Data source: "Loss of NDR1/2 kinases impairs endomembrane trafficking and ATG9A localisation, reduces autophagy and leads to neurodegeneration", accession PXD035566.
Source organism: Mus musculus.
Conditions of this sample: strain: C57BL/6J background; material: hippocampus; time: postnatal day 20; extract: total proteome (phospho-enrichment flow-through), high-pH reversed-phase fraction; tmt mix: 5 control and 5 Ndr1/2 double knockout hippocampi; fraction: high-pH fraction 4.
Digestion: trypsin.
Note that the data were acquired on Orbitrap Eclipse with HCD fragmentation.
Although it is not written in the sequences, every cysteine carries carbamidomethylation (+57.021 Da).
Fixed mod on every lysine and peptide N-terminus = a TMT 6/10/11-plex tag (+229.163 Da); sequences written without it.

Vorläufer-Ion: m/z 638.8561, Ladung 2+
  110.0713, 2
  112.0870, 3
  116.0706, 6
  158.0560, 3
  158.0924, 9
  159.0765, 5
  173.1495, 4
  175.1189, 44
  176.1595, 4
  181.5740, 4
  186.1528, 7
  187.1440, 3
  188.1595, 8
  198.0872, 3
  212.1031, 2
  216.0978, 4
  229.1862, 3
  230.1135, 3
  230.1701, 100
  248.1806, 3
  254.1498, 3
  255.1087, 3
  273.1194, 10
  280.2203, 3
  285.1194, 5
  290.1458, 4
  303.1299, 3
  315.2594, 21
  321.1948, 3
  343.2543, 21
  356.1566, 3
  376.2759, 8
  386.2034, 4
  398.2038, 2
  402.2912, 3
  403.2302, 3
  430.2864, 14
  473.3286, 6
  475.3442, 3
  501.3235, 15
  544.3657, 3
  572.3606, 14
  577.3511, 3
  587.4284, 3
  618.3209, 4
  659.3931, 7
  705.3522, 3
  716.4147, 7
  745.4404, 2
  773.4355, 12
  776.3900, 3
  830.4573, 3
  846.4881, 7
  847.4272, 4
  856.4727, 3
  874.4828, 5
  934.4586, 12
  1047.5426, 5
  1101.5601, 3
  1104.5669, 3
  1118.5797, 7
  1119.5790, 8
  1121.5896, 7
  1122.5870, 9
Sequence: LSAASGGTLDR
Estimated confidence: 0.99
PTMs: only the fixed ones
Theoretical neutral mass: 1275.6986 Da
Mass error: -0.7 ppm
Bonds covered: 10 of 10
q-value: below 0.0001
Taxon: Mus musculus
Neutral mass: 1275.698 Da
Order not fixed by the main ion series: none
Assignments: 230.1701 intact tag | 175.1189 y1 | 315.2594 a1 | 343.2543 b1 | 501.3235 b3 | 572.3606 b4 | 430.2864 b2 | 934.4586 y10 | 773.4355 b7 | 273.1194 y2-NH3 | 158.0924 y1-NH3 | 659.3931 b5 | 716.4147 b6 | 846.4881 a8 | 473.3286 a3 | 874.4828 b8 | 159.0765 int(SA) | 386.2034 y3-NH3 | 618.3209 y6 | 847.4272 y9 | 290.1458 y2 | 216.0978 int(ASG) | 544.3657 a4 | 705.3522 y7 | 402.2912 a2 | 776.3900 y8 | 230.1135 int(SAA) | 856.4727 b8-H2O | 112.0870 Imm-R-NH3 | 403.2302 y3 | 303.1299 int(SGGT) | 198.0872 int(ASG-H2O) | 212.1031 int(SAA-H2O) | 745.4404 a7